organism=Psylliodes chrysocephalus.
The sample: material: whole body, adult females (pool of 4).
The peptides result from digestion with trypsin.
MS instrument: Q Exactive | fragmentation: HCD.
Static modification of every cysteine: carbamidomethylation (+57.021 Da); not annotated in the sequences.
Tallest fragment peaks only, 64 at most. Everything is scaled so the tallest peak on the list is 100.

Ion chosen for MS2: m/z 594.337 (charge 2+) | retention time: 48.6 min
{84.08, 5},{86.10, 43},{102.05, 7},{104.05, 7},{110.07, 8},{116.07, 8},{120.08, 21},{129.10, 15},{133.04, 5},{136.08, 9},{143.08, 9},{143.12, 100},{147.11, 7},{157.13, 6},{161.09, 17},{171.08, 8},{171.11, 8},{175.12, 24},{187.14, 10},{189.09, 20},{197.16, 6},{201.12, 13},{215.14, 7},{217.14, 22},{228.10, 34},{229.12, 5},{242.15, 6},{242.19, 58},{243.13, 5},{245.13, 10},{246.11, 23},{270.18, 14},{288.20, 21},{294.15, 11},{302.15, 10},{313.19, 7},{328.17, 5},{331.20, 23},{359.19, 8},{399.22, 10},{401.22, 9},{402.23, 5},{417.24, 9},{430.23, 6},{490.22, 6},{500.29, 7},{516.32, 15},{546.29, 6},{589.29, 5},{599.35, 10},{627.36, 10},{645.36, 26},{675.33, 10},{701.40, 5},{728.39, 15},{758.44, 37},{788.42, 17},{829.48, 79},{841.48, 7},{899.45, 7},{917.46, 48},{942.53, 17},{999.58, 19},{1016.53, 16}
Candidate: STGIALEVEIR 0.99
Monoisotopic mass: 1186.6558 Da | Intensity explained: 41% | Bonds covered: 9 of 10 | Protein match: Vitellogenin (PSYICH_LOCUS4159, A0A9P0GA57) | Protein's organism: Psylliodes chrysocephalus | Observed mass: 1186.659 Da | Order not shown by the fragments: S1-T2
Assignments: imm. L/I (86.10); imm. E (102.05); a2 (161.09); b2-H2O (171.08); y1 (175.12); b2 (189.09); b3-H2O (228.10); internal GIA (242.15); b3 (246.11); y2 (288.20); a4 (331.20); b4 (359.19); y3 (417.24); b5 (430.23); y4 (516.32); y5 (645.36); y6 (758.44); y7 (829.48); y9 (999.58)